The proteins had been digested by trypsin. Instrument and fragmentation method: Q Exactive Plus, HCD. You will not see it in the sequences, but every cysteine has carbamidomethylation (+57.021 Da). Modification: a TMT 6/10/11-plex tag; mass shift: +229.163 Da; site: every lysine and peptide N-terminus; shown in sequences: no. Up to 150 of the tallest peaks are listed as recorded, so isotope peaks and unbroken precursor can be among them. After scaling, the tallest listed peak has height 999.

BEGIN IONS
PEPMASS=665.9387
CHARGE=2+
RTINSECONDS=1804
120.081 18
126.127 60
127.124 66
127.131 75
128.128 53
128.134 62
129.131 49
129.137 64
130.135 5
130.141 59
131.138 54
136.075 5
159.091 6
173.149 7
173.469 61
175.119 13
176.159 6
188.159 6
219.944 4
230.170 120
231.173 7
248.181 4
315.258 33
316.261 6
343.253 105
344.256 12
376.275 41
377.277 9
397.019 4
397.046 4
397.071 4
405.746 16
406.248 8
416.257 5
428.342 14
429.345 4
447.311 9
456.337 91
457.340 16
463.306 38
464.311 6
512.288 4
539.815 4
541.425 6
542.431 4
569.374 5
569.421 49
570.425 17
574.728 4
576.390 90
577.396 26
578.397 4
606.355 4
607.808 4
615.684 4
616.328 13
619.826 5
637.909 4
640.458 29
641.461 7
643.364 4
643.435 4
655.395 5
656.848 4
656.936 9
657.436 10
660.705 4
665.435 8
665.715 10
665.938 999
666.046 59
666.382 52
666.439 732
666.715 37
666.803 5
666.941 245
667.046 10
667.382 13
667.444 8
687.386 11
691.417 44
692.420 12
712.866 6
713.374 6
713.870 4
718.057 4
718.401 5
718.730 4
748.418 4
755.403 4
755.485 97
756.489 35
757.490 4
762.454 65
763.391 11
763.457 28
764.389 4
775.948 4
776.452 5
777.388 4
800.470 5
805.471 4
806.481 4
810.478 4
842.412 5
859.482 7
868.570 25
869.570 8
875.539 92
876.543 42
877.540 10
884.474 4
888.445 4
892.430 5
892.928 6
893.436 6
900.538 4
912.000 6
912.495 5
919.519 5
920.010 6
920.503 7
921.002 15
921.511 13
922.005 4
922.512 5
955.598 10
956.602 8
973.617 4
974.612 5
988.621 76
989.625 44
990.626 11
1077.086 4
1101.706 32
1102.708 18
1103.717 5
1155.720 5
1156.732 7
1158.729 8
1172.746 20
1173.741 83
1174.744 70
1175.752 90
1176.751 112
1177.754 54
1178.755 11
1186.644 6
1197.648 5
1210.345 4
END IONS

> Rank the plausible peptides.
1) LILADLSK (prob. 0.99)

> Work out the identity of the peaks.
- 665.938: parent^2
- 666.439: parent^2 M+1
- 666.941: parent^2 M+2
- 230.170: intact tag
- 343.253: b1
- 755.485: b5
- 875.539: y6
- 456.337: b2
- 576.390: y3
- 988.621: y7
- 127.131: reporter
- 127.124: reporter
- 762.454: y5
- 129.137: reporter
- 128.134: reporter
- 126.127: reporter
- 130.141: reporter
- 131.138: reporter
- 128.128: reporter
- 569.421: b3
- 129.131: reporter
- 989.625: y7 M+1
- 691.417: y4
- 876.543: y6 M+1
- 376.275: y1
- 463.306: y2
- 756.489: b5 M+1
- 315.258: a1
- 640.458: b4
- 763.457: y5 M+1
- 577.396: y3 M+1
- 868.570: b6
- 570.425: b3 M+1
- 457.340: b2 M+1
- 428.342: a2
- 692.420: y4 M+1
- 344.256: b1 M+1
- 990.626: y7 M+2
- 955.598: b7
- 877.540: y6 M+2
- 657.436: parent-H2O^2 M+1
- 656.936: parent-H2O^2
- 377.277: y1 M+1
- 667.444: parent^2 M+3
- 956.602: b7 M+1
- 869.570: b6 M+1
- 641.461: b4 M+1
- 231.173: intact tag M+1
- 541.425: a3
- 464.311: y2 M+1
- 316.261: a1 M+1
- 130.135: reporter
- 757.490: b5 M+2
- 429.345: a2 M+1
- 578.397: y3 M+2
- 542.431: a3 M+1

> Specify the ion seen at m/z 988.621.
The annotation at m/z 988.621 is y7, which stands for the last 7 residues (ILADLSK), charge 1+.

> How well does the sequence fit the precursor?
The calculated m/z comes out at 665.9391, for an error of -0.7 ppm.

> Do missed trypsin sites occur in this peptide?
None present.

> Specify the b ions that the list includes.
b1, b2, b3, b4, b5, b6 and b7.